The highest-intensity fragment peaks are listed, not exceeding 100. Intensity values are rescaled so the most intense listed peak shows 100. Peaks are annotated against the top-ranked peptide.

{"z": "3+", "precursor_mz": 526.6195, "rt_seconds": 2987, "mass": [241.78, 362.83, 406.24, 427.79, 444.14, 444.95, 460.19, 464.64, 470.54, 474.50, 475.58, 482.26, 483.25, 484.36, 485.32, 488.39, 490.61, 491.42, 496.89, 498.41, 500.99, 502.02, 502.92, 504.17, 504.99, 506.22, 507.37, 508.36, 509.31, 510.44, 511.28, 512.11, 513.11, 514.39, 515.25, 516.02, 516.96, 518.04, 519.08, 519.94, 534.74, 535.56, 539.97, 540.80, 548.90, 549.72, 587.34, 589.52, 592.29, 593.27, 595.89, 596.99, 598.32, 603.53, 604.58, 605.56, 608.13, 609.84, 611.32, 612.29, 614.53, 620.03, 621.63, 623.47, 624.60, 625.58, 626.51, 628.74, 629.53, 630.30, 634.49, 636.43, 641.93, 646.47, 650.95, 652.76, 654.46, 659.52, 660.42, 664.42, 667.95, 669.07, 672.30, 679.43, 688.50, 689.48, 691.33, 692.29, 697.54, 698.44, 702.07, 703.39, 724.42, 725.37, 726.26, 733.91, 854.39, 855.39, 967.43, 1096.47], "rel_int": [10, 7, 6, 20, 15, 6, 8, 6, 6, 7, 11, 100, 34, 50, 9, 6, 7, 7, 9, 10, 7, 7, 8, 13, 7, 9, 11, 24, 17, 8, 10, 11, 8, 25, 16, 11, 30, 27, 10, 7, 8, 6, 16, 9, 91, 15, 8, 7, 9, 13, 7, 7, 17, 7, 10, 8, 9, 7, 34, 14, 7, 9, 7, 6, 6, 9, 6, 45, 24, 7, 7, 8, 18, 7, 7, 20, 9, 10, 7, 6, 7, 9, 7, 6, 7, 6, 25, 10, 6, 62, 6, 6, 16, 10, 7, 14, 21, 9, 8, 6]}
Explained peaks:
| m/z | ion |
|---|---|
| 241.78 | y4^2 |
| 362.83 | y6^2 |
| 427.79 | b7^2 |
| 444.14 | y7^2 |
| 482.26 | y4 |
| 483.25 | y4 isotope |
| 484.36 | b8^2 |
| 548.90 | b9^2 |
| 592.29 | b5 |
| 611.32 | y5 |
| 612.29 | y5 isotope |
| 667.95 | y11^2 |
| 691.33 | b6 |
| 692.29 | b6 isotope |
| 724.42 | y6 |
| 854.39 | b7 |
| 855.39 | b7 isotope |
| 967.43 | b8 |
| 1096.47 | b9 |
Interpretation: RSNSFVYLEPLPR
Reliability: high, 99%
Modified residues: none
Precursor mass error: +0.3 ppm
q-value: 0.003
Protein match: Alpha-2-macroglobulin (A2M, Q7SIH1)
Location: 454-466
Order taken from the database: R1-S2, N3-F5, P10-R13

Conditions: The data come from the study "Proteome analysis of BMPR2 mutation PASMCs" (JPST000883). organism=Mus musculus. The sample: material: pulmonary artery smooth muscle cells; treatment: hypoxia. The protein sample was treated with trypsin for digestion. Recorded on Orbitrap Fusion ETD. The fragment scans are low resolution (about ±0.5 m/z).